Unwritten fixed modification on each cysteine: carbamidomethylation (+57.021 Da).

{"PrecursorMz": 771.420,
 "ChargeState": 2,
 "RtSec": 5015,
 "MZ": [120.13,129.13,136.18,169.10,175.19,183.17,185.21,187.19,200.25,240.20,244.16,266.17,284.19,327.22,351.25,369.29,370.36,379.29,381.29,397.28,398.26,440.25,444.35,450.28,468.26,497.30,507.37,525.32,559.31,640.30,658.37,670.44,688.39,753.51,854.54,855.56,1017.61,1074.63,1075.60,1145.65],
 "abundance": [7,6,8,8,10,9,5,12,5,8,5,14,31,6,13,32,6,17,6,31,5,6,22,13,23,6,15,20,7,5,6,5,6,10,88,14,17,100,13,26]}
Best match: [Acetyl]-SGPLAGYPVVDLGVR
Est. probability: 0.80
Close rivals: something unlisted (0.20)
Annotated peaks: immonium Y at 136.18, b2-H2O at 169.10, y1 at 175.19, b2 at 187.19, b3-H2O at 266.17, b3 at 284.19, a4 at 369.29, b4-H2O at 379.29, b4 at 397.28, b4 isotope at 398.26, a5 at 440.25, y4 at 444.35, b5-H2O at 450.28, b5 at 468.26, a6 at 497.30, b6-H2O at 507.37, b6 at 525.32, y5 at 559.31, y6-H2O at 640.30, y6 at 658.37, b7-H2O at 670.44, b7 at 688.39, y8 at 854.54, y8 isotope at 855.56, y9 at 1017.61, y10 at 1074.63, y10 isotope at 1075.60, y11 at 1145.65

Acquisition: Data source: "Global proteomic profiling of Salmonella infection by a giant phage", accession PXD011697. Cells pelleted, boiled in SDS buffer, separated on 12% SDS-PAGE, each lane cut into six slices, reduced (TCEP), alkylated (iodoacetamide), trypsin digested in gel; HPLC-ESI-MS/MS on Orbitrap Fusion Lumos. Recorded for this sample: organism: Salmonella enterica serovar Typhimurium; material: cells; medium: M9CA medium with glucose. Digestion: trypsin. The peptides were measured on Orbitrap Fusion Lumos. Fragments were measured at unit resolution, so match them within 0.5 m/z.